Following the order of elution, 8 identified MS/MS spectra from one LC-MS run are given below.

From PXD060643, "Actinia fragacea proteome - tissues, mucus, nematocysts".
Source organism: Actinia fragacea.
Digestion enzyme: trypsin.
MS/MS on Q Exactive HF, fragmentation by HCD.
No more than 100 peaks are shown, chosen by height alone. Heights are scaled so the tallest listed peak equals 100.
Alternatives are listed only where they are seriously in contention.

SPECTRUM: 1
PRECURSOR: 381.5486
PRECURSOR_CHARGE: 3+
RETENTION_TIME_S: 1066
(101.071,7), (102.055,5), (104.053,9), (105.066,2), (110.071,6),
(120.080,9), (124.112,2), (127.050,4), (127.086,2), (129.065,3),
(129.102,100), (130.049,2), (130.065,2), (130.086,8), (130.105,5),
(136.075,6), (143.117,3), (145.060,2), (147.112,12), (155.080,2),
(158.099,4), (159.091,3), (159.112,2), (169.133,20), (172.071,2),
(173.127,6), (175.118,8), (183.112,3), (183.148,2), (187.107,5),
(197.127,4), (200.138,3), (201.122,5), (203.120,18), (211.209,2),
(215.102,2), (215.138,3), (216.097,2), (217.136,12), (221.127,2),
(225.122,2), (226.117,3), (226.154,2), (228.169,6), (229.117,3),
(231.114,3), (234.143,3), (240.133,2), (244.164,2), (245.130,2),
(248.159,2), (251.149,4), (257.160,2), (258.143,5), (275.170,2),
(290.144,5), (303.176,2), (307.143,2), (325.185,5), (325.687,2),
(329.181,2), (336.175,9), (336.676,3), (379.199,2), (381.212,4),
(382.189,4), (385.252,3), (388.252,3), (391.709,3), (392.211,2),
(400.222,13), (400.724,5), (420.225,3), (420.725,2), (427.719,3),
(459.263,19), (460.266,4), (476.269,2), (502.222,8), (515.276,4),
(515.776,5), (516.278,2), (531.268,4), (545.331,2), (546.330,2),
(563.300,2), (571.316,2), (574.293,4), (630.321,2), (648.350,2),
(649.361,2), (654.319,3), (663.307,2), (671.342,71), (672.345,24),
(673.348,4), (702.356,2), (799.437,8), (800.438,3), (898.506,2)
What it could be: {"IMVKPDGVQR": "99%"}
Mass error: -3.3 ppm
Bond coverage: 8 of 9
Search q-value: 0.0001
Protein match: Nucleoside diphosphate kinase (LOC116297553, A0A6P8IAB7)
Residues the ladder does not order: G7-V8
Fragment ions: immonium Q 101.071, immonium M 104.053, y1 175.118, a2 217.136, b2 245.130, y2 303.176, y6(2+) 336.175, y6(2+) iso1 336.676, y7-17(2+) 391.709, y7-17(2+) iso1 392.211, y7(2+) 400.222, y7(2+) iso1 400.724, y4 459.263, y4 iso1 460.266, y9(2+) 515.276, y9(2+) iso1 515.776, y9(2+) iso2 516.278, y5 574.293, y6-17 654.319, y6 671.342, y6 iso1 672.345, y6 iso2 673.348, y7 799.437, y7 iso1 800.438, y8 898.506

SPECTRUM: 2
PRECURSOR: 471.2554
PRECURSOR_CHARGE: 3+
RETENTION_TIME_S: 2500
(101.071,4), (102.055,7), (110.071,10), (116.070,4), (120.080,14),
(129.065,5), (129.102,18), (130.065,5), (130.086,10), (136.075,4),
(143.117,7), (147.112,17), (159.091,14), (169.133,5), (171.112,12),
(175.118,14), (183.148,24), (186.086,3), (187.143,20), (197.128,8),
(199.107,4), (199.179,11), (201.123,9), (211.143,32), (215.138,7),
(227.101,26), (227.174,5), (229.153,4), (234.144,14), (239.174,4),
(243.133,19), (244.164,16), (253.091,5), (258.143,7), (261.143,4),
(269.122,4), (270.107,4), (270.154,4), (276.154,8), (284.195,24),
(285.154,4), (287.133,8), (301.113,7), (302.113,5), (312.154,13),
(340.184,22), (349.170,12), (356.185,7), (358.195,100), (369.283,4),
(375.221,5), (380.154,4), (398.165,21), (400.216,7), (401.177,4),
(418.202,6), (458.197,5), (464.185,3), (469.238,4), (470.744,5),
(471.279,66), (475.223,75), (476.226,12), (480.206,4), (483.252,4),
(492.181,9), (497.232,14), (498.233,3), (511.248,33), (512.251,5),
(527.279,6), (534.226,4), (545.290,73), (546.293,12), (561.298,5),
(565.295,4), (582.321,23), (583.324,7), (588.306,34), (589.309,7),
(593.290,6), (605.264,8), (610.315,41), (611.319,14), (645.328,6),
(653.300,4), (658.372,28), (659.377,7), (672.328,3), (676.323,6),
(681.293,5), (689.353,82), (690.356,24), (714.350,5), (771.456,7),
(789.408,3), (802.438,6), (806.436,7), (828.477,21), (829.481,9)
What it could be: {"LPDGQVITIGNER": "99%"}
Mass error: -1.6 ppm
Bond coverage: 8 of 12
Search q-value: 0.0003
Residues the ladder does not order: L1-P2, D3-Q5, N11-E12
Fragment ions: immonium Q 101.071, immonium E 102.055, y1 175.118, a2 183.148, b2 211.143, internal PDG 270.107, internal GQV 285.154, y2-17 287.133, internal DGQ 301.113, internal PDGQ 398.165, y3-17 401.177, y3 418.202, y4-17 458.197, y4 475.223, y4 iso1 476.226, a5 483.252, internal PDGQV 497.232, internal PDGQV iso1 498.233, b5 511.248, b5 iso1 512.251, a6 582.321, a6 iso1 583.324, y5 588.306, y5 iso1 589.309, b6-17 593.290, b6 610.315, b6 iso1 611.319, y6-17 672.328, y6 689.353, y6 iso1 690.356, y7 802.438, b8-18 806.436

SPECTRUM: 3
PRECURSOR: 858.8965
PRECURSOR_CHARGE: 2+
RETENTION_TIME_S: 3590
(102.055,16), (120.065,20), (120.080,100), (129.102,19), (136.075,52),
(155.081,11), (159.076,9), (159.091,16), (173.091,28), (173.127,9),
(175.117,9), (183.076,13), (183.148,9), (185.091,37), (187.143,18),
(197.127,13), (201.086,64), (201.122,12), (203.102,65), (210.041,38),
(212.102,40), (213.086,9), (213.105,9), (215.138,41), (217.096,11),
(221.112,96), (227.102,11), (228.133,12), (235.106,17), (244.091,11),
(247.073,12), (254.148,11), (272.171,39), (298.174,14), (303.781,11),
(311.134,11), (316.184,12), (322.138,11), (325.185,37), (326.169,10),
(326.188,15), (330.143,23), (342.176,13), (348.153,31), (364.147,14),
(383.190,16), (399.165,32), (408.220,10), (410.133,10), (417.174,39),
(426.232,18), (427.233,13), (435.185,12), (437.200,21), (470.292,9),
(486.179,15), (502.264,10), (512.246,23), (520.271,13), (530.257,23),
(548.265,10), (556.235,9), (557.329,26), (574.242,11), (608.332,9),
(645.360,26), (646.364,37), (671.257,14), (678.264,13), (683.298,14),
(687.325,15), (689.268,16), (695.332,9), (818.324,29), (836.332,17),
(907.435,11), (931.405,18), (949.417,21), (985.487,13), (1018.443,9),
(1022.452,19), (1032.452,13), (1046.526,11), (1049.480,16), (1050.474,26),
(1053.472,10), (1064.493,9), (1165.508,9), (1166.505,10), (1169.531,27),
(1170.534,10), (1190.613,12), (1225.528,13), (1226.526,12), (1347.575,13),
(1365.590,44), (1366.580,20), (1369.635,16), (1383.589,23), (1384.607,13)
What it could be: {"EAFSLFDKDGDGTITT": "99%"}
Mass error: -6.1 ppm
Bond coverage: 11 of 15
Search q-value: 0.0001
Residues the ladder does not order: E1-A2, K8-D9, G10-D11, G12-T13
Fragment ions: a1 102.055, y1 120.065, immonium F 120.080, a2 173.091, b2-18 183.076, b2 201.086, y2-18 203.102, y2 221.112, y3-18 316.184, b3-18 330.143, b3 348.153, b4-18 417.174, b4 435.185, a5 520.271, b5-18 530.257, b5 548.265, b13-18(2+) 683.298, b6 695.332, y9 907.435, y10 1022.452, b9 1053.472, y11 1169.531, y11 iso1 1170.534, b11 1225.528, b11 iso1 1226.526, b13-18 1365.590, y13 1369.635, b13 1383.589

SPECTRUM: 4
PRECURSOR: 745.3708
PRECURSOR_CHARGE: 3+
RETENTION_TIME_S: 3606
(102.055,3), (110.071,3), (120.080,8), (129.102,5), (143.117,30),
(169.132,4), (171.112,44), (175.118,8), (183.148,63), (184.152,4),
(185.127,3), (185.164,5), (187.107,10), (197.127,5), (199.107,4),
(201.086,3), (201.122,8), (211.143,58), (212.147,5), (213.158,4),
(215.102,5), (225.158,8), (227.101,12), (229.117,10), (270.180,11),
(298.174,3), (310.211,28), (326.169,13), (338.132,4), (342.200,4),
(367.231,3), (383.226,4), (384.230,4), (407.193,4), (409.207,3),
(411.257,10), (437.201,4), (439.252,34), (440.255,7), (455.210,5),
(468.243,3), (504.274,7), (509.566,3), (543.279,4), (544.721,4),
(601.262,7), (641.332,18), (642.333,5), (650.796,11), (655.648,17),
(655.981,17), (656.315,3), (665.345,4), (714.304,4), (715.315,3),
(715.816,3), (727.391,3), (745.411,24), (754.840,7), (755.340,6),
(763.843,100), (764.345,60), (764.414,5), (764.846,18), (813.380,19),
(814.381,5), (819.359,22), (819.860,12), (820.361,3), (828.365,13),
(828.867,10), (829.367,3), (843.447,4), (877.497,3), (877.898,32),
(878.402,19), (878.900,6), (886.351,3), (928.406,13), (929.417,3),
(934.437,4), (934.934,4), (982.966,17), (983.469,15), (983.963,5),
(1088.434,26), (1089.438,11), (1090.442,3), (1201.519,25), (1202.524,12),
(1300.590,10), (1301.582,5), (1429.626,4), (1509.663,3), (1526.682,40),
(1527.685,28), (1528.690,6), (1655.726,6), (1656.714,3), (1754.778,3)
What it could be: {"GIVPIVEPEVLC(+57.02)DGDHSLER": "99%"}
Mass error: -6.4 ppm
Bond coverage: 15 of 19
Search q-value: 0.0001
Protein match: Fructose-bisphosphate aldolase (LOC116288771, A0A6P8H7K2)
Residues the ladder does not order: G1-I2, G14-D15, S17-E19
Fragment ions: immonium E 102.055, immonium H 110.071, a2 143.117, internal VP-28 169.132, b2 171.112, y1 175.118, internal PI-28 183.148, internal PI-28 iso1 184.152, internal IV-28 185.164, internal VP 197.127, internal EP-28 199.107, internal SL 201.122, internal PI 211.143, internal PI iso1 212.147, internal IV 213.158, internal EP 227.101, internal VE 229.117, b3 270.180, internal IVP 310.211, internal VEP 326.169, internal IVE 342.200, b4 367.231, y7(2+) 407.193, internal PIVE 439.252, internal PIVE iso1 440.255, internal VEPE 455.210, y4 504.274, y9(2+) 544.721, y10(2+) 601.262, y5 641.332, y5 iso1 642.333, y11(2+) 650.796, y17(3+) 655.648, y17(3+) iso1 655.981, y17(3+) iso2 656.315, internal PIVEPE 665.345, internal PEVLC(+57.02)D 714.304, y13-18(2+) 754.840, y13-18(2+) iso1 755.340, y13(2+) 763.843, y13(2+) iso1 764.345, y13(2+) iso2 764.846, y7 813.380, y7 iso1 814.381, y14-18(2+) 819.359, y14-18(2+) iso1 819.860, y14-18(2+) iso2 820.361, y14(2+) 828.365, y14(2+) iso1 828.867, y14(2+) iso2 829.367, y15(2+) 877.898, y15(2+) iso1 878.402, y15(2+) iso2 878.900, y8 928.406, y8 iso1 929.417, y16(2+) 934.437, y16(2+) iso1 934.934, y17(2+) 982.966, y17(2+) iso1 983.469, y17(2+) iso2 983.963, y9 1088.434, y9 iso1 1089.438, y9 iso2 1090.442, y10 1201.519, y10 iso1 1202.524, y11 1300.590, y11 iso1 1301.582, y12 1429.626, y13-17 1509.663, y13 1526.682, y13 iso1 1527.685, y13 iso2 1528.690, y14 1655.726, y15 1754.778

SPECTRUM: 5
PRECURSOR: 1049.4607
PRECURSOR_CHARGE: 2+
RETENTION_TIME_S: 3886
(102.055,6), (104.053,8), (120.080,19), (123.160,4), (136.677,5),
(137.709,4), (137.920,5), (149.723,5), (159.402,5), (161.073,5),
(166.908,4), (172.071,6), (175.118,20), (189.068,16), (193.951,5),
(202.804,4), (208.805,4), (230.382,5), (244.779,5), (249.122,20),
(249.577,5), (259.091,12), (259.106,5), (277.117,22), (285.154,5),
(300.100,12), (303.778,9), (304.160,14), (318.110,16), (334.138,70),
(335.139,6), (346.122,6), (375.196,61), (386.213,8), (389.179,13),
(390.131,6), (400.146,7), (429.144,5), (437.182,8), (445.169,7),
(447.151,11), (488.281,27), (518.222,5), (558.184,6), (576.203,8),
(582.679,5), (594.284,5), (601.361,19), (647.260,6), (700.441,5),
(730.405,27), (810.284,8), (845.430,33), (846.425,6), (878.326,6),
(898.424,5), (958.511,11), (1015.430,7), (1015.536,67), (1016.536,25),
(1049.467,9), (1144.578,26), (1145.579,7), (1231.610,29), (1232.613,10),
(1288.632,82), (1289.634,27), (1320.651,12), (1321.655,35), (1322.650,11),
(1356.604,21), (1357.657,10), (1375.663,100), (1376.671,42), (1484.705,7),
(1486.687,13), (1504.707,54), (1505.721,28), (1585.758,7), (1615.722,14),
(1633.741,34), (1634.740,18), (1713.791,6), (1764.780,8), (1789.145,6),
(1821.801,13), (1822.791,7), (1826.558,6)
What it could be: {"FEGMEESGSEGLDELIAER": "99%"}
Mass error: -6.7 ppm
Bond coverage: 17 of 18
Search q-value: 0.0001
Protein match: Cytosolic non-specific dipeptidase-like isoform X1 (LOC116307316, A0A6P8J1E9)
Residues the ladder does not order: F1-E2
Fragment ions: immonium E 102.055, immonium M 104.053, immonium F 120.080, internal GM-28 161.073, y1 175.118, internal GM 189.068, a2 249.122, internal EE 259.091, b2-18 259.106, b2 277.117, internal EGM-18 300.100, y2 304.160, internal EGM 318.110, b3 334.138, b3 iso1 335.139, internal EES 346.122, y3 375.196, internal MEE 390.131, internal EGME 447.151, y4 488.281, b5-18 576.203, y5 601.361, y6 730.405, y7 845.430, y8 958.511, y9 1015.536, y9 iso1 1016.536, parent(2+) 1049.467, y10 1144.578, y10 iso1 1145.579, y11 1231.610, y11 iso1 1232.613, y12 1288.632, y12 iso1 1289.634, y13-18 1357.657, y13 1375.663, y13 iso1 1376.671, y14-18 1486.687, y14 1504.707, y14 iso1 1505.721, y15-18 1615.722, y15 1633.741, y15 iso1 1634.740, y16 1764.780, y17 1821.801, y17 iso1 1822.791

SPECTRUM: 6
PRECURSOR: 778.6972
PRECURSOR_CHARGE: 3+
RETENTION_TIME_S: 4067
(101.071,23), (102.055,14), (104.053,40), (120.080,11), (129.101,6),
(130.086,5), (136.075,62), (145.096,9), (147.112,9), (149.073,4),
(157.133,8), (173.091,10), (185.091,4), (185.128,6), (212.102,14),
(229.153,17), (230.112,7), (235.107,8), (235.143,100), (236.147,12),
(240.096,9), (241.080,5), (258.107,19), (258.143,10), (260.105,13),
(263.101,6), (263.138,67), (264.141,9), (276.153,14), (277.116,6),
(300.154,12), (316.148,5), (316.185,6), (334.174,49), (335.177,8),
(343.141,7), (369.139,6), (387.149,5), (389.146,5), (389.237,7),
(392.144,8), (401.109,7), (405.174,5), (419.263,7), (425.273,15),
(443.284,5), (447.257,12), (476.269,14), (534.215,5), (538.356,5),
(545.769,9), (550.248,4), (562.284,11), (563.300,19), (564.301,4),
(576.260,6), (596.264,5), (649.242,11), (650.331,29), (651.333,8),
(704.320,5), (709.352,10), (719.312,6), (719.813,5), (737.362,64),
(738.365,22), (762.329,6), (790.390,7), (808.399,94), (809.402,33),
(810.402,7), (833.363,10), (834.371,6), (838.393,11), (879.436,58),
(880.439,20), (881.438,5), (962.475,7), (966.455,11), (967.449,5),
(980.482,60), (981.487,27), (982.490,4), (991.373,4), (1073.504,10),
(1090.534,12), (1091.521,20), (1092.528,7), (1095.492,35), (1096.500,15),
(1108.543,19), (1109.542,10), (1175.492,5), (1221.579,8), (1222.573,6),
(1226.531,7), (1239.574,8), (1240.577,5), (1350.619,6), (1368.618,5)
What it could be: {"YVALDFEQEMQTAASSSSLEK": "99%"}
Mass error: -1.5 ppm
Bond coverage: 19 of 20
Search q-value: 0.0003
Residues the ladder does not order: Y1-V2
Fragment ions: immonium Q 101.071, immonium E 102.055, immonium M 104.053, immonium F 120.080, y1-18 129.101, y1-17 130.086, immonium Y 136.075, internal TA-28 145.096, y1 147.112, internal AL-28 157.133, internal TA 173.091, internal AL 185.128, internal QT-18 212.102, internal QT 230.112, internal DF-28 235.107, a2 235.143, a2 iso1 236.147, internal EQ-18 240.096, internal EQ 258.107, y2-18 258.143, internal MQ 260.105, internal DF 263.101, b2 263.138, b2 iso1 264.141, y2 276.153, internal FE 277.116, internal ALD 300.154, b3 334.174, b3 iso1 335.177, internal EQE-18 369.139, internal EQE 387.149, internal QEM 389.146, y3 389.237, internal DFE 392.144, internal FEQ 405.174, a4 419.263, b4 447.257, y4 476.269, internal FEQE 534.215, y11-18(2+) 545.769, b5 562.284, y5 563.300, y5 iso1 564.301, y6 650.331, y6 iso1 651.333, b6 709.352, y7 737.362, y7 iso1 738.365, y8-18 790.390, y8 808.399, y8 iso1 809.402, a7 810.402, b7 838.393, y9 879.436, y9 iso1 880.439, y9 iso2 881.438, y10-18 962.475, b8 966.455, y10 980.482, y10 iso1 981.487, y10 iso2 982.490, y11-18 1090.534, y11-17 1091.521, y11-17 iso1 1092.528, b9 1095.492, b9 iso1 1096.500, y11 1108.543, y11 iso1 1109.542, y12-18 1221.579, y12-18 iso1 1222.573, b10 1226.531, y12 1239.574, y12 iso1 1240.577, y13-18 1350.619, y13 1368.618

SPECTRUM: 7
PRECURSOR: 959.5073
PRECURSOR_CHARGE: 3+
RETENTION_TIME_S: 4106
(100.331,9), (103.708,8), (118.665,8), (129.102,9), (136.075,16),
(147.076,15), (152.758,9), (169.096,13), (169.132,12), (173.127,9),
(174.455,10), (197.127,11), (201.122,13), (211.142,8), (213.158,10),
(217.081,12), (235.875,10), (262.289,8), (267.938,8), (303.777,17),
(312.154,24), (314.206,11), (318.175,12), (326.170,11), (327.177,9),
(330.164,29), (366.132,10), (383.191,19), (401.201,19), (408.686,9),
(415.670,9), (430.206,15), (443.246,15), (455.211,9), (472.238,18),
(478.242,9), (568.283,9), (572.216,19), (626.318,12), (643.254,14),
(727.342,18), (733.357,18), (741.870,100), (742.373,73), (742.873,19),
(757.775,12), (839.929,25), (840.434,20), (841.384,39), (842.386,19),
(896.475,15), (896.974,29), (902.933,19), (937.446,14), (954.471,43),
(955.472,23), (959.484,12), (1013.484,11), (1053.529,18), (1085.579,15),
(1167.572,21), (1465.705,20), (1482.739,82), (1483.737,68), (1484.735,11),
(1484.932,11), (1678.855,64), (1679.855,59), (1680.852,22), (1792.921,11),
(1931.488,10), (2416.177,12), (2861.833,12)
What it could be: {"ISELAGNSTVILPVPAFNVINGGSHAGNK": "90%"}
Mass error: -6.6 ppm
Bond coverage: 12 of 28
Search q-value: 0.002
Protein match: Enolase (LOC116297526, A0A6P8I1G4)
Residues the ladder does not order: I1-S2, A5-I11, P13-V14, P15-F17, G22-A26, G27-K29
Fragment ions: y1-18 129.102, internal PA 169.096, internal PV-28 169.132, a2 173.127, internal PV 197.127, b2 201.122, internal LP 211.142, internal VI 213.158, internal SE 217.081, b3-18 312.154, internal TVI 314.206, y3 318.175, b3 330.164, internal SELA 401.201, internal PAFN 430.206, b4 443.246, y8 727.342, y15-17(2+) 733.357, y15(2+) 741.870, y15(2+) iso1 742.373, y15(2+) iso2 742.873, y17(2+) 839.929, y17(2+) iso1 840.434, y9 841.384, y9 iso1 842.386, y18(2+) 896.475, y18(2+) iso1 896.974, y10-17 937.446, y10 954.471, y10 iso1 955.472, y11 1053.529, b11 1085.579, y12 1167.572, y15-17 1465.705, y15 1482.739, y15 iso1 1483.737, y15 iso2 1484.735, y17 1678.855, y17 iso1 1679.855, y17 iso2 1680.852

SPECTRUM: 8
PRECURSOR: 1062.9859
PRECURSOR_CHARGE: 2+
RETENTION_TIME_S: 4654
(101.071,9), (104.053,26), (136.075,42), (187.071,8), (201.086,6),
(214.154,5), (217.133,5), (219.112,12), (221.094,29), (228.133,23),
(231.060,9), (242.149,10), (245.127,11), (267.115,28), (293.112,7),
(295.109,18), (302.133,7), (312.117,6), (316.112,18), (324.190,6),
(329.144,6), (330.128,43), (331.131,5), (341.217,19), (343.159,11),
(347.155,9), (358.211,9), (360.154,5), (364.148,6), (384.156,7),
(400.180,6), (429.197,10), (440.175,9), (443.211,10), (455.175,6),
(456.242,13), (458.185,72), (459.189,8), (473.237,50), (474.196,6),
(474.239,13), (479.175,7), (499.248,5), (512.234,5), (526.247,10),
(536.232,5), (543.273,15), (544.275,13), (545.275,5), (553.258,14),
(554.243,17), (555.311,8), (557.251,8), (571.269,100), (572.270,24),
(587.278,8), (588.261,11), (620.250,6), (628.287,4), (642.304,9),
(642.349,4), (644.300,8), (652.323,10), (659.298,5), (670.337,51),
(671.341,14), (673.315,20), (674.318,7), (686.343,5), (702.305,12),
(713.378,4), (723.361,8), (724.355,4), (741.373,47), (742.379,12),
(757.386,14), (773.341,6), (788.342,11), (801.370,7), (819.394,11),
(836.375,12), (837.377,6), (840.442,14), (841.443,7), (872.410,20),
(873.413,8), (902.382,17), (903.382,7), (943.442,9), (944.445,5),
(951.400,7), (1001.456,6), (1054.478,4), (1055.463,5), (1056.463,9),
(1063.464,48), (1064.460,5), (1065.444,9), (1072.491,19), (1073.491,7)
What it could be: {"DDVQLVAVNDPFLDAEYMA": "99%"}
Mass error: -7.0 ppm
Bond coverage: 10 of 18
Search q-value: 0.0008
Protein match: Glyceraldehyde-3-phosphate dehydrogenase (LOC116300146, A0A6P8I9T7)
Residues the ladder does not order: N9-D10, P11-E16, M18-A19
Fragment ions: immonium Q 101.071, immonium M 104.053, immonium Y 136.075, internal DA 187.071, internal AE 201.086, internal QL-28 214.154, internal PF-28 217.133, y2 221.094, internal VQ 228.133, b2 231.060, internal QL 242.149, internal PF 245.127, internal YM-28 267.115, internal EY 293.112, internal YM 295.109, a3 302.133, b3-18 312.117, internal DAE 316.112, internal VND 329.144, b3 330.128, b3 iso1 331.131, internal VQL 341.217, internal DVQ 343.159, internal PFL 358.211, internal DPF 360.154, internal AEY 364.148, y3 384.156, internal AVND 400.180, internal LDAE 429.197, b4-18 440.175, internal DVQL 456.242, b4 458.185, b4 iso1 459.189, internal DPFL 473.237, internal NDPF 474.196, internal DPFL iso1 474.239, internal DAEY 479.175, a5 543.273, internal PFLDA 544.275, internal PFLDA iso1 545.275, b5-18 553.258, b5-17 554.243, b5 571.269, b5 iso1 572.270, b6-18 652.323, b6 670.337, b6 iso1 671.341, internal PFLDAE 673.315, internal PFLDAE iso1 674.318, a7 713.378, b7-18 723.361, b7 741.373, b7 iso1 742.379, b8 840.442, b8 iso1 841.443, parent-17(2+) 1054.478, y9 1056.463